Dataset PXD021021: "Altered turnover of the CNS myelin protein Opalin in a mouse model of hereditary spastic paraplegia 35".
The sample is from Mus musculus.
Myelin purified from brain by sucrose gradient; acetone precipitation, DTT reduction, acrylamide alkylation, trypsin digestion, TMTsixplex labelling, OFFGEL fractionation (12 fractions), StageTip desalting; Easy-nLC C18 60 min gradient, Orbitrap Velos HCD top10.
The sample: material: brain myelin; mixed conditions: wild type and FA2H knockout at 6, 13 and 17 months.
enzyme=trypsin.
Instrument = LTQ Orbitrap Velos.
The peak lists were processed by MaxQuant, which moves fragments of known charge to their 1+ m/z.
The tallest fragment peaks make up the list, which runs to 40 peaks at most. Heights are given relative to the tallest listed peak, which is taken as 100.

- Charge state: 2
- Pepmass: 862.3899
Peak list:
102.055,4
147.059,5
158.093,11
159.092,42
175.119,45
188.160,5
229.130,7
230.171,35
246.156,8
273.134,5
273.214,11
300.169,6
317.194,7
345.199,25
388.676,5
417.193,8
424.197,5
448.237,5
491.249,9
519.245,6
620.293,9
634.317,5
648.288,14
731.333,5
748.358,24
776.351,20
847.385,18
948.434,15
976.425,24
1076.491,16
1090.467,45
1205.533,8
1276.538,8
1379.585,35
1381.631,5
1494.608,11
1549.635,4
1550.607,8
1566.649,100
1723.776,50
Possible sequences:
1. (tmt)-DC(pam)EQAENWMAAR [near certain, 99%]
Chemical formula: C68[13C]4H111N20[15N]O24S2
Mass error: -0.3 ppm
Explained intensity: 75%
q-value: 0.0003
Source protein: Spectrin alpha chain, non-erythrocytic 1 (Sptan1, P16546)
Location: 1453-1464
Organism: Mus musculus
Observed mass: 1722.765 Da
Fragment ions:
- y1+, 175.12
- y2+, 246.16
- y3+, 317.19
- y4+, 448.24
- y5+, 634.32
- y6+, 748.36
- y8+, 948.43
- y9+, 1076.49
- y10+, 1205.53
- y11+, 1379.59
- b1+, 345.20
- b2+, 519.25
- b3+, 648.29
- b4+, 776.35
- b5+, 847.39
- b6+, 976.43
- b7+, 1090.47
- b8+, 1276.54
- y1-NH3+, 158.09
- y2-NH3+, 229.13
- y3-NH3+, 300.17
- y6-NH3+, 731.33
- a2+, 491.25
- a3+, 620.29
- p+, 1723.78
- E immonium, 102.06
- W immonium, 159.09
- whole tag, 230.17